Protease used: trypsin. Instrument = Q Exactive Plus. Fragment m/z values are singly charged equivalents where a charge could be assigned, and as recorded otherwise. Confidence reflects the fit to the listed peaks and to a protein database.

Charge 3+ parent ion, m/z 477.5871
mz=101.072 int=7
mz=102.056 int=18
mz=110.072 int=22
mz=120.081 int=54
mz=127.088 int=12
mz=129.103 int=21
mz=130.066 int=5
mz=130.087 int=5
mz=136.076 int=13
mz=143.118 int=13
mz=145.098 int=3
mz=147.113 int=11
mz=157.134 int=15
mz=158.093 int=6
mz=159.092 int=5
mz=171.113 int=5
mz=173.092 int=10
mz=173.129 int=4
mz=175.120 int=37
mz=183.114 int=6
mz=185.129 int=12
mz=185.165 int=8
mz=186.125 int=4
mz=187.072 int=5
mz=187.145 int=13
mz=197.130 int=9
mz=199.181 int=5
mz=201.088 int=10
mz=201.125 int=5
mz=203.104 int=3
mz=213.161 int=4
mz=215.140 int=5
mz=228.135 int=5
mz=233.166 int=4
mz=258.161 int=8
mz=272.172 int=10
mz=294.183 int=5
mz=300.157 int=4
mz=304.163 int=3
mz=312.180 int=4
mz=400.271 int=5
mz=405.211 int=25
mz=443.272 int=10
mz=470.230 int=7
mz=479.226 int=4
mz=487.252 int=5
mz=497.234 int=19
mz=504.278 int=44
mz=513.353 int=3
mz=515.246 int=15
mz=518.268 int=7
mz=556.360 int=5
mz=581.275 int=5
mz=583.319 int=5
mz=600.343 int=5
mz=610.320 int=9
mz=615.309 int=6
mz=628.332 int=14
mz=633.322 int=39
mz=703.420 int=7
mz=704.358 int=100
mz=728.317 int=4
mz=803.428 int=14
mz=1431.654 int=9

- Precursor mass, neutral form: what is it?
  It is 1429.739 Da, since (m/z − 1.00728) × 3 gives that value.

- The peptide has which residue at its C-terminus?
  R (arginine).

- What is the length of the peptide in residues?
  The peptide has 14 residues.

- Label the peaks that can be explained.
  * 175.120 = y1 +R
* 304.163 = y2 +E
* 405.211 = y3 +T
* 504.278 = y4 +V
* 633.322 = y5 +E
* 704.358 = y6 +A
* 803.428 = y7 +V
* 185.129 = b2 +LA
* 515.246 = b6
* 628.332 = b7 +L
* 158.093 = y1-NH3
* 487.252 = y4-NH3
* 615.309 = y5-H2O
* 497.234 = b6-H2O
* 610.320 = b7-H2O
* 157.134 = a2
* 143.118 = internal-VA-CO
* 171.113 = internal-VA
* 173.092 = internal-AE-CO
* 173.129 = internal-VT-CO
* 183.114 = internal-VT-H2O
* 185.165 = internal-LV-CO
* 187.072 = internal-GE
* 201.088 = internal-AE
* 201.125 = internal-VT
* 213.161 = internal-LV
* 300.157 = internal-GEL
* 102.056 = imm(E)

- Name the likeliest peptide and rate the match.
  {"LAGSGELVAEVTER": 0.99}

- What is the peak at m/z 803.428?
  m/z 803.428 = y7; the last 7 residues (VAEVTER), charge 1+.

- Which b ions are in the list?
  b2, b6 and b7.

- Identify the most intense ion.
  Peak m/z 704.358 -> y6: the last 6 residues (AEVTER), charge 1+.